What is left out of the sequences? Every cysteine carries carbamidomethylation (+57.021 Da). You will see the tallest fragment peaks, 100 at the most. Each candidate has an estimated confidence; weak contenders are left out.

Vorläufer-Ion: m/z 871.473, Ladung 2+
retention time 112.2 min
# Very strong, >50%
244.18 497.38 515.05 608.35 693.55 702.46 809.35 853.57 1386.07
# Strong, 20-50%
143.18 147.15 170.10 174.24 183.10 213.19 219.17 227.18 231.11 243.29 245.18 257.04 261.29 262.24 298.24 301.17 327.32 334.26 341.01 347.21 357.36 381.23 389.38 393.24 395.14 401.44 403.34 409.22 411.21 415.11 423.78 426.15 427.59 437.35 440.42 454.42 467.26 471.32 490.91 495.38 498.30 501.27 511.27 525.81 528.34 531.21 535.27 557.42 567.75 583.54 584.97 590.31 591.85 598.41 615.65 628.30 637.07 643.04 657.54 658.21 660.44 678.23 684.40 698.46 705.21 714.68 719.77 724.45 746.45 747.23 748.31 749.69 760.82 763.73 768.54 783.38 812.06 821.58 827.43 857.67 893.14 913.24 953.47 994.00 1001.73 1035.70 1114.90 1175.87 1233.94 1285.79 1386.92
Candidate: WGLPISELSGVELVKD
Probability: 95%
Modified residues: none | Molecular formula: C80H128N18O25 | From protein: Saccharopine dehydrogenase (DR_1252, Q9RUX8) | Protein positions: 390-405 | Protein's organism: Deinococcus radiodurans | Observed mass: 1740.931 Da | Order taken from the database: W1-G2, S6-E7, S9-G10, V11-V14, K15-D16
Annotation: 244.18: b2+ | 262.24: y2+ | 357.36: b3+ | 423.78: y8++ | 454.42: b4+ | 693.55: y13++ | 702.46: y6+ | 783.38: b7+ | 1175.87: y11+

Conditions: The proteins underwent trypsin digestion. Fragmentation type: HCD. Fragment tolerance: 0.5 m/z.